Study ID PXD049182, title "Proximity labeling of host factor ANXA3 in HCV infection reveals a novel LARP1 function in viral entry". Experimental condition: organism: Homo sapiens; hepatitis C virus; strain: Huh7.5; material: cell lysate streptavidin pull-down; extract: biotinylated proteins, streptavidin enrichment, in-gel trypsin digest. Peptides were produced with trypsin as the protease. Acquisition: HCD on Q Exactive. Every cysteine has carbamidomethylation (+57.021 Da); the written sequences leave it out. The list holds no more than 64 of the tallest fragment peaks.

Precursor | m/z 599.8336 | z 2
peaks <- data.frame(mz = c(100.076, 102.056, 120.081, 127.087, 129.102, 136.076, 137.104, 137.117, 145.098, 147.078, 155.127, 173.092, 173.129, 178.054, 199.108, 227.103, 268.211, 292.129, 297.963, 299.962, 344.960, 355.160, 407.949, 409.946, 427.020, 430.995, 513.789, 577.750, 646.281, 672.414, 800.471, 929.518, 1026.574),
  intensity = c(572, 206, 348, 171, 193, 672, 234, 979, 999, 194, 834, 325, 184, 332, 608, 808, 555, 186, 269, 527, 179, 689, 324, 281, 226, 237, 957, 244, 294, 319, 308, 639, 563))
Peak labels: y(1) (155.127) | y(2) (268.211) | y(5) (672.414) | y(6) (800.471) | y(7) (929.518) | y(8) (1026.574) | y(8)++ (513.789) | b(2) (173.092) | y(1)-H2O (137.117) | a(2) (145.098) | internal-TP (199.108) | internal-PE (227.103) | internal-QY (292.129) | internal-PEQ (355.160) | internal-PEQYQ (646.281) | immonium E (102.056) | immonium Y (136.076)
Match: ATPEQYQILK(+8.01) (almost certain)
Modifications: a heavy SILAC label on K10; Theoretical neutral mass: 1197.6485 Da; Explained intensity: 69%; Cleavages seen: 6 of 9; Protein match: Farnesyl pyrophosphate synthase (FDPS, P14324); Order not shown by the fragments: A1-T2, Y6-I8